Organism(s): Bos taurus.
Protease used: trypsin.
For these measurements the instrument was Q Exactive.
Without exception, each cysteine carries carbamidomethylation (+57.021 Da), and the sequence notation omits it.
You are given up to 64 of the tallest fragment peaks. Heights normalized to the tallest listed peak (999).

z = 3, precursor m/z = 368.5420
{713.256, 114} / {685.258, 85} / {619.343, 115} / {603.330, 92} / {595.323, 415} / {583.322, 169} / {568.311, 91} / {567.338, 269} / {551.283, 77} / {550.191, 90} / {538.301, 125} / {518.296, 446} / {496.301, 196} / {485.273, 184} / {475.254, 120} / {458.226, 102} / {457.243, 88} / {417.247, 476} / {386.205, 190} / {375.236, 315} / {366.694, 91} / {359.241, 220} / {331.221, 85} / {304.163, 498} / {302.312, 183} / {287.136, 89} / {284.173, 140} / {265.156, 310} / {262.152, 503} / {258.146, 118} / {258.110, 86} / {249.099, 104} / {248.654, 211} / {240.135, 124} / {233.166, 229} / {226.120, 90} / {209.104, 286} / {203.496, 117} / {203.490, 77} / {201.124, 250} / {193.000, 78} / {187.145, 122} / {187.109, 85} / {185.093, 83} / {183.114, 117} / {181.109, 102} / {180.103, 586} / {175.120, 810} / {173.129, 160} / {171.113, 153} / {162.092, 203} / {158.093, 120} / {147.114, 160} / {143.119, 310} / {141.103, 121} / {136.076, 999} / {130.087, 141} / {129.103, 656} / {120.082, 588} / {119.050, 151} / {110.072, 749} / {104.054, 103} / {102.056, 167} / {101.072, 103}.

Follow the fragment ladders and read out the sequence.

Taking the precursor at m/z 368.5420 with its charge of 3+, we get a neutral mass of 1102.604 Da.

Here is the y series, read from the C-terminus and starting from water plus a proton (19.018):
y1 175.120: +156.102 = R
y2 304.163: +129.043 = E
y3 417.247: +113.084 = L/I
y4 518.296: +101.049 = T
y5 619.343: +101.047 = T
Difference between MH+ and the last y ion: 484.27 = an open gap

b series read N-terminus first; origin at a proton (1.007):
b ion 386.205: +385.198 = an open gap
b ion 485.273: +99.068 = V

Together the steps give [385.198]VTTLER, with each open stretch written as its mass. I and L are not distinguished.

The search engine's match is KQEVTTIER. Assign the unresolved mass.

385.198 = KQE (calculated 385.196)
Its calculated mass is 1102.598 Da, and the precursor gives 1102.604.

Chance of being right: 99%
Explained peaks: y1 (175.120), y2 (304.163), y3 (417.247), y4 (518.296), y5 (619.343), b3 (386.205), b4 (485.273), y1-NH3 (158.093), y2-NH3 (287.136), b2-NH3 (240.135), b3-NH3++ (185.093), b5-H2O (568.311), int(QEVT) (458.226), imm. Q (101.072), imm. E (102.056)